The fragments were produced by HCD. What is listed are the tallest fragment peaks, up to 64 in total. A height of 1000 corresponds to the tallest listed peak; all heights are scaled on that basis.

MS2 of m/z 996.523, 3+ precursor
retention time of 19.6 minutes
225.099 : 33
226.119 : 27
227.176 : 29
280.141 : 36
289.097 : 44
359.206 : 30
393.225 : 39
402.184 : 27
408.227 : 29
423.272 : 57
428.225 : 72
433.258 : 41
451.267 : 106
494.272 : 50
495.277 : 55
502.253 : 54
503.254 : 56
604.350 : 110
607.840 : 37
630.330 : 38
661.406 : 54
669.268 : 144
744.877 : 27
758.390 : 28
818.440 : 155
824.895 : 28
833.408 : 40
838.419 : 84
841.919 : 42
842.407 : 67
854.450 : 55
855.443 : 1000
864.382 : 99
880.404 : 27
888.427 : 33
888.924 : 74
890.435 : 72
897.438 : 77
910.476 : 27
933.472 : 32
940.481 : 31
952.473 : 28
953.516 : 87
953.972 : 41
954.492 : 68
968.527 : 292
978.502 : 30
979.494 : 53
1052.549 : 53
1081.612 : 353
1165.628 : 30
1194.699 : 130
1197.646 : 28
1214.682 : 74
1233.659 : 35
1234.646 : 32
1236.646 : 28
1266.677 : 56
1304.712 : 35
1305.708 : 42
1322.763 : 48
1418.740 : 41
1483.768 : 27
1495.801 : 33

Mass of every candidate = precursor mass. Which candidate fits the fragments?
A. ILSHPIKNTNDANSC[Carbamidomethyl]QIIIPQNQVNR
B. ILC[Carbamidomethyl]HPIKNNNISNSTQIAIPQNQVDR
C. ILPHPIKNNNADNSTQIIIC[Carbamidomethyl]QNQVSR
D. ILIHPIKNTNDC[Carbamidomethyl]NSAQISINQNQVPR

It is A, ILSHPIKNTNDANSC[Carbamidomethyl]QIIIPQNQVNR. Ion matches (b and y): 18 for A, 1 for B, 2 for C and 5 for D.

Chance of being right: 0.99
Labelled peaks: 225.10 internal-SH, 226.12 internal-PQ, 227.18 b2, 289.10 internal-C[Carbamidomethyl]Q, 402.18 internal-C[Carbamidomethyl]QI, 423.27 a4, 428.23 y7^2, 433.26 b4-18, 451.27 b4, 630.33 y5, 661.41 b6, 744.88 b14-17^2, 758.39 y6, 824.90 b15-17^2, 833.41 b15^2, 838.42 y7-17, 855.44 y7, 888.43 b16-18^2, 888.92 b16-17^2, 897.44 b16^2, 953.97 b17^2, 968.53 y8, 1081.61 y9, 1194.70 y10, 1233.66 b11, 1236.65 b22^2, 1304.71 b12, 1305.71 b12 isotope, 1322.76 y11, 1418.74 b13